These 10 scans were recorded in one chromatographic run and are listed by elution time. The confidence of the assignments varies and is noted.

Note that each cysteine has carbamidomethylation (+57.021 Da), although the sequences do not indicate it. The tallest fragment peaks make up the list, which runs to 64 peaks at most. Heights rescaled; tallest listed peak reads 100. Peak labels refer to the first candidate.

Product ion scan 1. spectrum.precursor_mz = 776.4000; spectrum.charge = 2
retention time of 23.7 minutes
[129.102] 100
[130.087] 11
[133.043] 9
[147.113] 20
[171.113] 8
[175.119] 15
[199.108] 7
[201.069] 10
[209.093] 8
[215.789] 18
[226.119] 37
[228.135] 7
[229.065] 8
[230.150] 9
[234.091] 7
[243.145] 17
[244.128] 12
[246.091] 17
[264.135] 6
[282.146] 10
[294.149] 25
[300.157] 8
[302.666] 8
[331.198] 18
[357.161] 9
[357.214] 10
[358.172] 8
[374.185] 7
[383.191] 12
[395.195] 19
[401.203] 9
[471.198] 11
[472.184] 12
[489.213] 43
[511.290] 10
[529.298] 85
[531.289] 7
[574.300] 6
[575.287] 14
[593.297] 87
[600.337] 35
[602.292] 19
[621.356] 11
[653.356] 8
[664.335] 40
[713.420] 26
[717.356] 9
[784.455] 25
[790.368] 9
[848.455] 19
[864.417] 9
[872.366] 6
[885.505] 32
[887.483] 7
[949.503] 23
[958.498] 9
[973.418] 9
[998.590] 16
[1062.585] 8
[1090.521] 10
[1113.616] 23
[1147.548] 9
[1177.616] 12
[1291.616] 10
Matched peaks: 129.102 [y1-H2O]; 593.297 [y5]; 529.298 [y5-CH4SO]; 489.213 [b4]; 664.335 [y6]; 600.337 [y6-CH4SO]; 885.505 [y9-CH4SO]; 713.420 [y7-CH4SO]; 784.455 [y8-CH4SO]; 294.149 [y2]; 949.503 [y9]; 1113.616 [y11-CH4SO]; 147.113 [y1]; 395.195 [y3]; 848.455 [y8]; 602.292 [b5]; 331.198 [y3-CH4SO]; 246.091 [b2]; 998.590 [y10-CH4SO]; 575.287 [y5-H2O]; 1177.616 [y11]; 472.184 [b4-NH3]; 471.198 [b4-H2O]; 621.356 [y12-CH4SO++]; 130.087 [y1-NH3]; 357.214 [internal-KDL]; 282.146 [internal-PTT-H2O]; 230.150 [y2-CH4SO]; 958.498 [b9]; 401.203 [internal-DLTA]; 357.161 [b3-NH3]; 1062.585 [y10]; 229.065 [b2-NH3]; 300.157 [internal-PTT]; 653.356 [y12++]; 358.172 [internal-NKD]; 374.185 [b3]; 574.300 [a5]
Top hit: MNKDLTALAPTTM(+15.99)K at M+1
Confidence in the match: near certain
Backbone bonds with an ion: 10 of 13; Measured neutral mass: 1550.785 Da (M+1 peak); Residues the ladder does not order: M1-N2, A7-L8, P10-T11

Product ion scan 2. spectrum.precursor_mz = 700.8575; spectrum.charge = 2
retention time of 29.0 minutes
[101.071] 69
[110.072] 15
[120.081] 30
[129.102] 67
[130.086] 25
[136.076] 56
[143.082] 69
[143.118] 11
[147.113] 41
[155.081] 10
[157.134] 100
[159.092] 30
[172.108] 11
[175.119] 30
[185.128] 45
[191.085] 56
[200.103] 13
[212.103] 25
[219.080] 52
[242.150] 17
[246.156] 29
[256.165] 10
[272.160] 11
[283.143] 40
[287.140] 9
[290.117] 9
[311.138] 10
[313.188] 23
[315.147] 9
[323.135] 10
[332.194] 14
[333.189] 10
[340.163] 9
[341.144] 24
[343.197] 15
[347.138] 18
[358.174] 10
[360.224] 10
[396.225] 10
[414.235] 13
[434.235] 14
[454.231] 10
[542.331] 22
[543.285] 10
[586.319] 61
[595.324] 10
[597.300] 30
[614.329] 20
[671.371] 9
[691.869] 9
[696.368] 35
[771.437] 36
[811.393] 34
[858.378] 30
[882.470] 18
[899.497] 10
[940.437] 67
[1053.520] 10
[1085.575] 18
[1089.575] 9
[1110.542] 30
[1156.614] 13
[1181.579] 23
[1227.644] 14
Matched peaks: 101.071 [immonium Q]; 129.102 [y1-H2O]; 136.076 [immonium Y]; 147.113 [y1]; 283.143 [a2]; 120.081 [immonium F]; 858.378 [b6]; 130.086 [y1-NH3]; 542.331 [y5]; 332.194 [y3]; 311.138 [b2]; 1089.575 [y9]
Top hit: YFFERDPLGQK at M+1
Confidence in the match: toss-up
Measured neutral mass: 1399.700 Da (M+1 peak)

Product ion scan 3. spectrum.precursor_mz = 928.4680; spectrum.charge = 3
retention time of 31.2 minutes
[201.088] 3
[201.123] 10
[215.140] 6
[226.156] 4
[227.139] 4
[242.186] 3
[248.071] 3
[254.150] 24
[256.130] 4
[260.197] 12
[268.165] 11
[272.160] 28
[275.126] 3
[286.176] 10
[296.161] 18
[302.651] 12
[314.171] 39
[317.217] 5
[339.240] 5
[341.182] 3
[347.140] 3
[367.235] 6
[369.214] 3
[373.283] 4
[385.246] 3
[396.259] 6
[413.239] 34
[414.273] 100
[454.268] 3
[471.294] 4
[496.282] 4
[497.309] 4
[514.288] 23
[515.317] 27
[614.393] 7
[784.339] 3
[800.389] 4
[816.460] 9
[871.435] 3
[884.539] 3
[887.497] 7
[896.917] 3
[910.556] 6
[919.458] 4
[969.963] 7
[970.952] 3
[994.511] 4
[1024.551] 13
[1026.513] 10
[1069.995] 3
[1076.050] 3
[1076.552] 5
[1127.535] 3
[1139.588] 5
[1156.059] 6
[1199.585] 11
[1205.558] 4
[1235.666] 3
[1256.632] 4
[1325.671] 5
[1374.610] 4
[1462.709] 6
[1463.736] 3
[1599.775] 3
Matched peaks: 272.160 [b3]; 254.150 [b3-H2O]; 1024.551 [y10]; 260.197 [y2]; 1199.585 [y21++]; 1026.513 [y18++]; 286.176 [y5-NH3++]; 816.460 [y8]; 887.497 [y9]; 969.963 [y17++]; 367.235 [b4-H2O]; 1156.059 [y20++]; 1462.709 [y13]; 1076.552 [y19++ isotope]; 1139.588 [y11]; 1325.671 [y12]; 800.389 [y14++]; 373.283 [y3]; 1205.558 [b22++]; 919.458 [y16++]; 454.268 [b5-H2O]; 347.140 [internal-SCV]; 1076.050 [y19++]; 242.186 [y2-H2O]; 1599.775 [y14]; 385.246 [b4]; 871.435 [y23+++]
Top hit: GLTLSCVLTTHHHWDHAGGNSQLLK at M+1
Confidence in the match: near certain
Backbone bonds with an ion: 17 of 24; Species: Echinococcus multilocularis; Measured neutral mass: 2782.382 Da (M+1 peak); Residues the ladder does not order: G1-L2, T10-H11, G18-Q22, L24-K25

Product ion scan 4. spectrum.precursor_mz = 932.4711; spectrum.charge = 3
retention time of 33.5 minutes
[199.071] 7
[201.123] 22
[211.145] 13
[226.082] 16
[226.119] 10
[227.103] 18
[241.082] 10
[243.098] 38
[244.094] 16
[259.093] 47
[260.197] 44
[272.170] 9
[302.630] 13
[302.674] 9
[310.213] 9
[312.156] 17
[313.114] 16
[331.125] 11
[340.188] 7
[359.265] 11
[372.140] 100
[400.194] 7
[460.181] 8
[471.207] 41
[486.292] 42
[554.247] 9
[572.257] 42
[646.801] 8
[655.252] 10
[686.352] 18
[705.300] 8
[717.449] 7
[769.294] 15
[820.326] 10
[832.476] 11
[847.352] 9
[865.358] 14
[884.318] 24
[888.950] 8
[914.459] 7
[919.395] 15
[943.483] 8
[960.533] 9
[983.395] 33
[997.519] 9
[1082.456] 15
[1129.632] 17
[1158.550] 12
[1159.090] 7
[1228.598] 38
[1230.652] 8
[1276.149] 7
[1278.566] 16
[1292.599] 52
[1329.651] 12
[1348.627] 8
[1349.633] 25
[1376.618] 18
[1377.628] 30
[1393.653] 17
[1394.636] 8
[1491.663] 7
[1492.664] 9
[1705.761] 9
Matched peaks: 260.197 [y2]; 226.082 [b2-H2O]; 313.114 [b3-H2O]; 244.094 [b2]; 865.358 [b7]; 832.476 [y8]; 359.265 [y3]; 331.125 [b3]; 847.352 [b7-H2O]; 1492.664 [b13 isotope]; 1705.761 [b15]; 960.533 [y9]; 460.181 [b4-H2O]; 1491.663 [b13]; 717.449 [y7]
Top hit: ENSFACRPPVGFEVDKQDGTSIVLK at M+2
Confidence in the match: very likely
Backbone bonds with an ion: 10 of 24; Species: Echinococcus multilocularis; Measured neutral mass: 2794.391 Da (M+2 peak); Residues the ladder does not order: E1-N2, F4-R7, P8-E13, V14-D15, G19-I22, L24-K25

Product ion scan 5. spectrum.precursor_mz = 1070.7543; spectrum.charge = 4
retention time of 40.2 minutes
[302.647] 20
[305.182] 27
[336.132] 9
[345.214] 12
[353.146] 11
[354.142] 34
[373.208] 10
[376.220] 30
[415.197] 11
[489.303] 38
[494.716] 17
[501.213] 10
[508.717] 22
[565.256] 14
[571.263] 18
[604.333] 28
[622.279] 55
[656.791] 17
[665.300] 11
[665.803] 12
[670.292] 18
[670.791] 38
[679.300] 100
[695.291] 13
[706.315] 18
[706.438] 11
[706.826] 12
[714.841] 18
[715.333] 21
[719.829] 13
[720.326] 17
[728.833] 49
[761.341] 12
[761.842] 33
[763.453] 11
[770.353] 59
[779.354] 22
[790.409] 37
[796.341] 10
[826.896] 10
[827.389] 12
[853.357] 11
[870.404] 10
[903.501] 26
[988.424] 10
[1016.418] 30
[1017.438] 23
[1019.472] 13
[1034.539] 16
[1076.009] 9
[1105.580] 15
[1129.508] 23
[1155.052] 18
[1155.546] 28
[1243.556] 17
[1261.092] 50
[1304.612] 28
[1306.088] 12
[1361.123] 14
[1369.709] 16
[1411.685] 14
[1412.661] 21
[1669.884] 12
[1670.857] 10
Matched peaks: 679.300 [b12++]; 622.279 [b11++]; 1261.092 [y24++]; 728.833 [b13++]; 670.791 [b12-NH3++]; 489.303 [y5]; 790.409 [y7]; 354.142 [b3]; 1016.418 [b9]; 376.220 [y4]; 1304.612 [y25++]; 1155.546 [y22++ isotope]; 604.333 [y6]; 305.182 [y3]; 903.501 [y8]; 1129.508 [b10]; 779.354 [b14++]; 508.717 [b9++]; 670.292 [b12-H2O++]; 1155.052 [y22++]; 1243.556 [b11]; 720.326 [b13-NH3++]; 1034.539 [y9]; 1105.580 [y10]; 1411.685 [y27++]; 565.256 [b10++]; 719.829 [b13-H2O++]; 695.291 [b6]; 1019.472 [y19++]; 827.389 [b15-NH3++]; 853.357 [b8]; 415.197 [internal-LWD]; 988.424 [a9]; 501.213 [b4]; 870.404 [b16-H2O++]; 826.896 [b15-H2O++]; 796.341 [b7]; 336.132 [b3-H2O]; 1076.009 [y20++]
Top hit: TDHFGHTGYLNNVTISPDGTLCASGGKDEQAMLWDLAASK at M+2
Confidence in the match: near certain
Backbone bonds with an ion: 24 of 39; Species: Echinococcus multilocularis; Measured neutral mass: 4278.988 Da (M+2 peak); Residues the ladder does not order: T1-H3, G5-H6, P17-D18, G19-T20, C22-Q30, A38-K40

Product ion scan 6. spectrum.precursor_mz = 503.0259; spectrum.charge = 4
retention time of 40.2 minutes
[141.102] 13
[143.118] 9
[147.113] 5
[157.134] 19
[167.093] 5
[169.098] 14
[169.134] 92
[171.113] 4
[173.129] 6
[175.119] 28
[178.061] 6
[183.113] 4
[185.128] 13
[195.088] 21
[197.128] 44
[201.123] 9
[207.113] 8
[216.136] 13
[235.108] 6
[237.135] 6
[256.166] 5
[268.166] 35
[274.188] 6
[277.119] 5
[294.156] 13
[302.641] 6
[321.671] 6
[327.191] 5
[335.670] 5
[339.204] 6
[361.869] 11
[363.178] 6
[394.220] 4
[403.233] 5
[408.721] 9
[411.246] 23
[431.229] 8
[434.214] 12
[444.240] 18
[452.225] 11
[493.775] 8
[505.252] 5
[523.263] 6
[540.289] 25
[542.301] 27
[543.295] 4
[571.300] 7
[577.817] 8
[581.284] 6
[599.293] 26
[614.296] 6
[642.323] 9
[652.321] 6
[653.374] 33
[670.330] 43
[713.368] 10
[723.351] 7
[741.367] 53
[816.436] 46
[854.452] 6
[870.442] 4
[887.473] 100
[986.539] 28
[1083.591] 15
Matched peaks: 887.473 [y7]; 169.134 [internal-PV-CO]; 741.367 [b8]; 816.436 [y6]; 197.128 [internal-PV]; 670.330 [b7]; 268.166 [internal-APV]; 653.374 [y5]; 986.539 [y8]; 175.119 [y1]; 542.301 [y9++]; 599.293 [b6]; 540.289 [y4]; 411.246 [y3]; 195.088 [b2]; 157.134 [internal-AL-CO]; 444.240 [y7++]; 1083.591 [y9]; 169.098 [internal-AP]; 294.156 [b3]; 141.102 [internal-AP-CO]; 185.128 [internal-AL]; 434.214 [b5-H2O]; 452.225 [b5]; 361.869 [y9+++]; 713.368 [a8]; 408.721 [y6++]; 143.118 [internal-VA-CO]; 431.229 [internal-PVAY]; 207.113 [internal-AY-CO]; 493.775 [y8++]; 577.817 [y10++]; 571.300 [a6]; 723.351 [b8-H2O]; 274.188 [y2]; 523.263 [y4-NH3]; 339.204 [internal-APVA]; 235.108 [internal-AY]; 854.452 [b9]; 652.321 [b7-H2O]; 363.178 [b4-H2O]; 237.135 [internal-HV]; 581.284 [b6-H2O]; 167.093 [a2]; 403.233 [internal-FAAL]; 327.191 [y5++]; 335.670 [b7++]; 256.166 [internal-AAL]; 870.442 [y7-NH3]; 171.113 [internal-VA]; 394.220 [y3-NH3]
Top hit: GHVSAFAALAPVAYLEHVR at M+1
Confidence in the match: near certain
Backbone bonds with an ion: 16 of 18; Species: Echinococcus multilocularis; Measured neutral mass: 2008.074 Da (M+1 peak); Residues the ladder does not order: G1-H2, S4-A5

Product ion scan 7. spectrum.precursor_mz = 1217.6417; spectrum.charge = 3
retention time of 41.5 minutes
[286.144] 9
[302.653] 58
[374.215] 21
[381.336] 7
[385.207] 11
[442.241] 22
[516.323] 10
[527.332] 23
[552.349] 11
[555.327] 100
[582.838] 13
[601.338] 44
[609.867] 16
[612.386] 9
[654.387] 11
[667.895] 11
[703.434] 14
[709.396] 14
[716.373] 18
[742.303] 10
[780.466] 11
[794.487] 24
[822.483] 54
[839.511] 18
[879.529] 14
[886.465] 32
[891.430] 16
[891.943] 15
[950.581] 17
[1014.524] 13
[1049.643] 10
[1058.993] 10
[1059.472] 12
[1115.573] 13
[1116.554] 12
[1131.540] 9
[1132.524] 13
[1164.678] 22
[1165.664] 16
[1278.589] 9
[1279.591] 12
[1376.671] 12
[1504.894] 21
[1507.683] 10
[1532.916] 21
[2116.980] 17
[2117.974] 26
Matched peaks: 555.327 [b5]; 822.483 [b8]; 601.338 [y5]; 886.465 [y8]; 2117.974 [y20 isotope]; 794.487 [a8]; 527.332 [a5]; 442.241 [b4]; 1164.678 [b11]; 1532.916 [b15]; 374.215 [y3]; 716.373 [y6]; 2116.980 [y20]; 950.581 [b9]; 709.396 [b7]; 582.838 [b11++]; 1014.524 [y9]; 1115.573 [y10]; 1376.671 [y12]; 667.895 [b13++]; 385.207 [internal-VDLG]; 516.323 [b10-H2O++]; 1049.643 [b10]; 1058.993 [y20++]
Top hit: ERGVLPGIKVDLGVVPLGGTADECTTQGLDNLAQR at M+2
Confidence in the match: very likely
Backbone bonds with an ion: 16 of 34; Measured neutral mass: 3649.903 Da (M+2 peak); Residues the ladder does not order: E1-V4, P6-G7, L12-G13, P16-E23, C24-T25, G28-L29, N31-L32, A33-R35

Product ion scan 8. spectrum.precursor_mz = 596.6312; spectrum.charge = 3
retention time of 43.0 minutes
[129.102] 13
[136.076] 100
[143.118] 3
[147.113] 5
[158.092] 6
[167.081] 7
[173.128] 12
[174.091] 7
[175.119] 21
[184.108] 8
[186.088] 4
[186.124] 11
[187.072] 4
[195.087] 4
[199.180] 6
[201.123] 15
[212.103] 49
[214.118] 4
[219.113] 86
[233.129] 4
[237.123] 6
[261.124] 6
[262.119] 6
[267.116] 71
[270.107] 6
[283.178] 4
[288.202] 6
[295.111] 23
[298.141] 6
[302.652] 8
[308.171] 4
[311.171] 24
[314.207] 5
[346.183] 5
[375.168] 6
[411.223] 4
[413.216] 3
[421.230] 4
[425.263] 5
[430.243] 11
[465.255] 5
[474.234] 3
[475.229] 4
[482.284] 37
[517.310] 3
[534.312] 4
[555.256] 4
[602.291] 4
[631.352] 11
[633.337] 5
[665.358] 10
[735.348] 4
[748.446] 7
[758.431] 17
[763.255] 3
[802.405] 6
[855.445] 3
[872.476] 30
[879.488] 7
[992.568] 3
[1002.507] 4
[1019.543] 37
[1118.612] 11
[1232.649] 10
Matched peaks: 136.076 [immonium Y]; 267.116 [a2]; 212.103 [internal-PN]; 482.284 [y4]; 1019.543 [y8]; 872.476 [y7]; 311.171 [internal-PNV]; 295.111 [b2]; 175.119 [y1]; 758.431 [y6]; 1118.612 [y9]; 186.124 [internal-NV-CO]; 1232.649 [y10]; 665.358 [y11++]; 184.108 [internal-PN-CO]; 375.168 [internal-YPN]; 288.202 [y2]; 261.124 [internal-YP]; 158.092 [y1-NH3]; 262.119 [internal-FN]; 425.263 [y3]; 465.255 [y4-NH3]; 308.171 [internal-IGH]; 735.348 [internal-PNVFNY]; 214.118 [internal-NV]; 233.129 [internal-YP-CO]; 475.229 [internal-NVFN]; 195.087 [internal-GH]; 474.234 [internal-YPNV]; 855.445 [y7-NH3]
Top hit: YMYPNVFNYIGHLR at M+1
Confidence in the match: near certain
Backbone bonds with an ion: 11 of 13; Species: Echinococcus multilocularis; Measured neutral mass: 1786.872 Da (M+1 peak); Residues the ladder does not order: Y1-M2, Y9-I10

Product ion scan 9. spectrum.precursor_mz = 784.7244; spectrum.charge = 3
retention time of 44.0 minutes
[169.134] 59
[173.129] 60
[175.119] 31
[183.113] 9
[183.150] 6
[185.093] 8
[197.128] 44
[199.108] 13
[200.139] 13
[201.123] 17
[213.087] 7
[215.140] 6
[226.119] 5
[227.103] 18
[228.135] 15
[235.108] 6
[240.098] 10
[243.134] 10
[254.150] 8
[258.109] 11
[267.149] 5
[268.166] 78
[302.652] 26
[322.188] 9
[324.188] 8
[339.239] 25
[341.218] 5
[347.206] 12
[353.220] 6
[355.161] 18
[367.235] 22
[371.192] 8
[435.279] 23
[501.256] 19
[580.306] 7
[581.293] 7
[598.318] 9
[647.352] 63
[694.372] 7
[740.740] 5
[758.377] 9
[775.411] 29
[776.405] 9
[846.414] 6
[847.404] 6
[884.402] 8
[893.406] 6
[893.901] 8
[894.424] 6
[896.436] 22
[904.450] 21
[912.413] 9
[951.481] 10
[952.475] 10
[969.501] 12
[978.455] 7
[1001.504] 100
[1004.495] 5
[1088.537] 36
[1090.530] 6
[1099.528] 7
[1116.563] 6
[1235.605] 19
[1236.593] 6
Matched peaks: 1001.504 [y8]; 647.352 [y5]; 1088.537 [y9]; 175.119 [y1]; 775.411 [y6]; 904.450 [y7]; 1235.605 [y10]; 501.256 [y8++]; 227.103 [internal-PE]; 355.161 [internal-PEQ]; 228.135 [b2]; 199.108 [internal-PE-CO]; 200.139 [a2]; 969.501 [b9]; 258.109 [internal-EQ]; 240.098 [internal-EQ-H2O]; 952.475 [b9-NH3]; 243.134 [internal-LE]; 951.481 [b9-H2O]; 322.188 [y2]; 758.377 [y6-NH3]; 598.318 [b5]; 185.093 [internal-SP]; 324.188 [b3-NH3]; 371.192 [internal-LEQ]; 580.306 [b5-H2O]; 694.372 [b6-NH3]; 213.087 [internal-PD]; 581.293 [b5-NH3]; 215.140 [internal-LE-CO]; 1116.563 [b10]; 235.108 [internal-FS]; 226.119 [internal-QP]; 341.218 [b3]
Top hit: QVLEQLNSGFFSPEQPDLFR at M+1
Confidence in the match: likely
Competing matches: QVLEQLN(+0.98)SGFFSPEQPDLFR [long shot]
A deamidated peptide is hard to tell from a heavier isotope of the unmodified one.
Species: Echinococcus multilocularis; Measured neutral mass: 2351.151 Da (M+1 peak)

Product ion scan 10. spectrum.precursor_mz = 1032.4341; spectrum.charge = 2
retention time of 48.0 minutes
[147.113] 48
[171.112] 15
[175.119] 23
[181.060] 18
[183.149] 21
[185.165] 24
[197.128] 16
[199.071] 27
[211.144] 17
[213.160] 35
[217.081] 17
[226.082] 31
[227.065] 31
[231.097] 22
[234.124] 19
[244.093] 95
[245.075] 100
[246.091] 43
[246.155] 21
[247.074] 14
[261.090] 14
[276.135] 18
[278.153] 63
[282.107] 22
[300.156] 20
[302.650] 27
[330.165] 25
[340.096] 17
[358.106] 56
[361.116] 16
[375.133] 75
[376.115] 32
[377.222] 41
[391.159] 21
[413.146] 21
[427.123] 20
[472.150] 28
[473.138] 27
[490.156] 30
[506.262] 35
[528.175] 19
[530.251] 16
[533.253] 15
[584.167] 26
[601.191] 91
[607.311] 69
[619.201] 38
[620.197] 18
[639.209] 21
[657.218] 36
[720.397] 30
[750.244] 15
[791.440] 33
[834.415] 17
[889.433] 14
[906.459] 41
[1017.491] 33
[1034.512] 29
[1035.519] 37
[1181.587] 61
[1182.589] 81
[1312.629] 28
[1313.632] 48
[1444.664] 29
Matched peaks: 245.075 [b2]; 244.093 [internal-NE]; 601.191 [b5-H2O]; 1182.589 [y10 isotope]; 375.133 [internal-MNE]; 607.311 [y5]; 278.153 [y2]; 1181.587 [y10]; 358.106 [b3-H2O]; 1313.632 [y11 isotope]; 147.113 [y1]; 246.091 [internal-MN]; 906.459 [y8]; 377.222 [y3]; 619.201 [b5]; 1035.519 [y9 isotope]; 506.262 [y4]; 1017.491 [y9-NH3]; 791.440 [y7]; 376.115 [b3]; 226.082 [internal-NE-H2O]; 227.065 [b2-H2O]; 490.156 [b4]; 720.397 [y6]; 1034.512 [y9]; 472.150 [b4-H2O]; 1312.629 [y11]; 473.138 [b4-NH3]; 330.165 [internal-TEV]; 231.097 [internal-TE]; 391.159 [internal-FQD]; 300.156 [internal-DAL]; 276.135 [internal-FQ]; 217.081 [a2]; 361.116 [internal-DMN]; 750.244 [b6]; 261.090 [internal-EM]; 247.074 [internal-DM]; 889.433 [y8-NH3]
Top hit: EDMNEMMFQDALTEVMK at M+2
Confidence in the match: very likely
Competing matches: EDMNEMMFQ(+0.98)DALTEVMK at M+1 [long shot]
A deamidated peptide is hard to tell from a heavier isotope of the unmodified one.
Backbone bonds with an ion: 15 of 16; Species: Echinococcus multilocularis; Measured neutral mass: 2062.854 Da (M+2 peak); Residues the ladder does not order: E1-D2

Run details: Derived from Echinococcus multilocularis. The sample: material: metacestode vesicle tissue; method: nanoLC C18, Q Exactive, data-dependent label-free. Proteolysis was carried out with trypsin. How were the ions fragmented? By HCD.